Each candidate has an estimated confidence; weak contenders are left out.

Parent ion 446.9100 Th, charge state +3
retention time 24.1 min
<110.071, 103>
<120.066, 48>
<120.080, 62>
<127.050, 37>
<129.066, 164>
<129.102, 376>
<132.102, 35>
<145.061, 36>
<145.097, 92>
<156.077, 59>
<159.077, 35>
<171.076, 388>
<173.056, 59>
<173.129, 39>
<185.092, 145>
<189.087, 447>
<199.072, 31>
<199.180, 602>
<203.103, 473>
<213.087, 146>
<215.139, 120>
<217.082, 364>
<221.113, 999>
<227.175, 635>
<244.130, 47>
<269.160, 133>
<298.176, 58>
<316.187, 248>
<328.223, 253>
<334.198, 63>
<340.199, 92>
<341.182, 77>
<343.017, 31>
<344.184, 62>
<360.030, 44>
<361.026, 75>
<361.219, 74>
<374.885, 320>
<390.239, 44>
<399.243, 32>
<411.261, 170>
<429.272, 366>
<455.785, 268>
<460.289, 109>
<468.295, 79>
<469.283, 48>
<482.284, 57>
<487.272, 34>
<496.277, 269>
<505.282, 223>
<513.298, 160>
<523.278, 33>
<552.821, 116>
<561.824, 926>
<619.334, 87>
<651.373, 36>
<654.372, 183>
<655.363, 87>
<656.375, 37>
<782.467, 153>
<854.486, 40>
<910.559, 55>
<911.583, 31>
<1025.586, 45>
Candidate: TDPDKKWKAHL - firm, 99%
Monoisotopic mass: 1337.7092 Da
Precursor mass error: -0.8 ppm
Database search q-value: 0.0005
Protein's organism: Homo sapiens
Fragment ions: 132.102 -> y1 | 269.160 -> y2 | 340.199 -> y3 | 468.295 -> y4 | 654.372 -> y5 | 782.467 -> y6 | 910.559 -> y7 | 455.785 -> y7++ | 1025.586 -> y8 | 513.298 -> y8++ | 561.824 -> y9++ | 374.885 -> y9+++ | 619.334 -> y10++ | 217.082 -> b2 | 552.821 -> y9-H2O++ | 199.072 -> b2-H2O | 189.087 -> a2 | 341.182 -> int PDK | 523.278 -> int WKAH | 110.071 -> immonium H

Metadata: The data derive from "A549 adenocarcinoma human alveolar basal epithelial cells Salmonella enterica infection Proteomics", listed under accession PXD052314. Species listed for the study: Escherichia coli and Homo sapiens. Recorded for this sample: strain: A549; material: cells. The peptides were measured without protease digestion. How were the spectra acquired? On Orbitrap Exploris 480, using HCD.